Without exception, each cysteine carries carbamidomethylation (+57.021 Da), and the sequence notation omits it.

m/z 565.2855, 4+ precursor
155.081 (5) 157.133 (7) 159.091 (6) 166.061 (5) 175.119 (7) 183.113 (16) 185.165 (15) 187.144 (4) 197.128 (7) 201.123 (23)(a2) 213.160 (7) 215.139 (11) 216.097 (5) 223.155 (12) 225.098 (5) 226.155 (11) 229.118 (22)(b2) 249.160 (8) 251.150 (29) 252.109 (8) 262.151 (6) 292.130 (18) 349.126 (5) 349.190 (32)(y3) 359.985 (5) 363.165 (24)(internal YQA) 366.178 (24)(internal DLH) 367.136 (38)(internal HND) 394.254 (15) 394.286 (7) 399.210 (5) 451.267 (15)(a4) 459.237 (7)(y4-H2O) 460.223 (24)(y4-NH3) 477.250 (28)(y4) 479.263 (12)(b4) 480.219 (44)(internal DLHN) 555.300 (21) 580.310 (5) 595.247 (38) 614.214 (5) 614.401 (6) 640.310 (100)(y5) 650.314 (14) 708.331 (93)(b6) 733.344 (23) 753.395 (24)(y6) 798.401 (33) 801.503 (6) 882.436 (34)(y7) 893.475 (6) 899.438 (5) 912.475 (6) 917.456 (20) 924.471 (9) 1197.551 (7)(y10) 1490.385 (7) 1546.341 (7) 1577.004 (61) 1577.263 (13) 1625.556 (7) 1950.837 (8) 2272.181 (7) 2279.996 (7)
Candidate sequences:
- IDLHNDPKKDAEELYQAMK 99%
Modifications: none
Calculated mass: 2257.1049 Da
Error: +3.5 ppm
Matched intensity: 50%
Bond coverage: 9 of 18
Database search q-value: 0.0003
Source protein: Annexin (A0A3Q0KHN3)
Residues: 22-40
Species: Schistosoma mansoni
Precursor neutral mass: 2257.113 Da
Order not fixed by the main ion series: I1-D2, L3-H4, N5-D6, P7-K9, D10-E12, A17-K19

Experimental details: Sample source (organism): Schistosoma mansoni. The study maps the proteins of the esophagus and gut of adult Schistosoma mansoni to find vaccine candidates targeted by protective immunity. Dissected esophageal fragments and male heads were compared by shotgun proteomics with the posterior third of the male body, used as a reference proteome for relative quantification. The sample: material: esophageal fragment; time: adult, 45 days after mouse infection. The protease here was trypsin.